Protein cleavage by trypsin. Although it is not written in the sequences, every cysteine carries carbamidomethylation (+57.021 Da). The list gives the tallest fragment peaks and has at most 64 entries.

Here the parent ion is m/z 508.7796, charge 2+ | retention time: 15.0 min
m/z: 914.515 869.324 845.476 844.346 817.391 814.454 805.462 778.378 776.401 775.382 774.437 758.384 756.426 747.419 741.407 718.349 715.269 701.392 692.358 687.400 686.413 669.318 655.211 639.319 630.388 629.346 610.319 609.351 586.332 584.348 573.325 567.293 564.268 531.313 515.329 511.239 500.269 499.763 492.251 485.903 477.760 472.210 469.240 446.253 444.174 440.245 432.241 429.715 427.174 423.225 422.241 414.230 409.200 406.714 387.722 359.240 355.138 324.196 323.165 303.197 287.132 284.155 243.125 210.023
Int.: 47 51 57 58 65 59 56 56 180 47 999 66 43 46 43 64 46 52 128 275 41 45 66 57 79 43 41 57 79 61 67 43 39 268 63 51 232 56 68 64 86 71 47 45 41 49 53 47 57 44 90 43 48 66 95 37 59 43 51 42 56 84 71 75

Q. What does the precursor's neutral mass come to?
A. 1015.545 Da, i.e. (m/z − 1.00728) × 2.

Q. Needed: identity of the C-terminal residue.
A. Lysine, K.

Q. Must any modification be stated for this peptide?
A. No modification to report.

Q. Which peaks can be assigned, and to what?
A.
ion	m/z
y3	303.20
y8^2	387.72
y4-H2O	414.23
y4	432.24
prec-NH3^2	500.27
y5	531.31
y6	630.39
y7	687.40
y8-H2O	756.43
y8	774.44

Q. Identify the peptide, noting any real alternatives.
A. EISGVVEGVK
ID confidence: 90%
Not ruled out: none close

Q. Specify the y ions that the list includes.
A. y3, y4, y5, y6, y7 and y8.

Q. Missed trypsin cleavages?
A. None present.